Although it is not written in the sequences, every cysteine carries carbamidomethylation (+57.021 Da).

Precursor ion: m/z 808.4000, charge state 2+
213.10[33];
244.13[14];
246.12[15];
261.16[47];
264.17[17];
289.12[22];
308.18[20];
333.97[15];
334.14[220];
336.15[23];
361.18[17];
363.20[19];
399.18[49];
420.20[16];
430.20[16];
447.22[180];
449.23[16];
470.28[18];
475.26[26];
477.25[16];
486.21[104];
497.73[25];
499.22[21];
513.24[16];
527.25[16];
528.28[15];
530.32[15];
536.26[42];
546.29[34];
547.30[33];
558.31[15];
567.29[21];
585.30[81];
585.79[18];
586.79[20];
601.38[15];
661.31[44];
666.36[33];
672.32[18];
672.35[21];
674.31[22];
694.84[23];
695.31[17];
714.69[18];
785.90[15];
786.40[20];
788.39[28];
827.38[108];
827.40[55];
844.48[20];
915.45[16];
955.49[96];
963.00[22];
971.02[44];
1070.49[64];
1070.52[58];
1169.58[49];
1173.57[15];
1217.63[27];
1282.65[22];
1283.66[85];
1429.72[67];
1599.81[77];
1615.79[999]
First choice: DAFLVDKPMISWGH [99%]
Precursor error: -0.6 ppm | Intensity explained: 67% | Bonds covered: 9 of 13 | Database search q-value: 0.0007 | Precursor neutral mass: 1614.785 Da
Fragment ions:
213.10[33] <y2>;
244.13[14] <?>;
246.12[15] <?>;
261.16[47] <?>;
264.17[17] <?>;
289.12[22] <?>;
308.18[20] <?>;
333.97[15] <?>;
334.14[220] <b3>;
336.15[23] <?>;
361.18[17] <?>;
363.20[19] <?>;
399.18[49] <y3>;
420.20[16] <?>;
430.20[16] <?>;
447.22[180] <b4>;
449.23[16] <?>;
470.28[18] <internal KPMI>;
475.26[26] <internal FLVD>;
477.25[16] <?>;
486.21[104] <y4>;
497.73[25] <?>;
499.22[21] <?>;
513.24[16] <?>;
527.25[16] <y9-17(2+)>;
528.28[15] <b5-18>;
530.32[15] <?>;
536.26[42] <?>;
546.29[34] <b5>;
547.30[33] <?>;
558.31[15] <?>;
567.29[21] <?>;
585.30[81] <y10(2+)>;
585.79[18] <?>;
586.79[20] <?>;
601.38[15] <?>;
661.31[44] <b6>;
666.36[33] <?>;
672.32[18] <?>;
672.35[21] <?>;
674.31[22] <?>;
694.84[23] <?>;
695.31[17] <?>;
714.69[18] <?>;
785.90[15] <?>;
786.40[20] <?>;
788.39[28] <?>;
827.38[108] <y7>;
827.40[55] <?>;
844.48[20] <?>;
915.45[16] <?>;
955.49[96] <y8>;
963.00[22] <?>;
971.02[44] <?>;
1070.49[64] <?>;
1070.52[58] <y9>;
1169.58[49] <y10>;
1173.57[15] <?>;
1217.63[27] <b11>;
1282.65[22] <y11>;
1283.66[85] <?>;
1429.72[67] <y12>;
1599.81[77] <?>;
1615.79[999] <precursor>

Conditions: Organism of origin: Caulobacter vibrioides NA1000. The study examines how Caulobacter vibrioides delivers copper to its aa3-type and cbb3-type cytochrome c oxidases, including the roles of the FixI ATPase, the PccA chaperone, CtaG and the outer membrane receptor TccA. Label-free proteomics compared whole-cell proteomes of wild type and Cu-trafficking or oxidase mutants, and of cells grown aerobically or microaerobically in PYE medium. Experimental condition: strain: NA1000; material: whole cells. Digestion was done with trypsin. MS instrument: timsTOF Pro.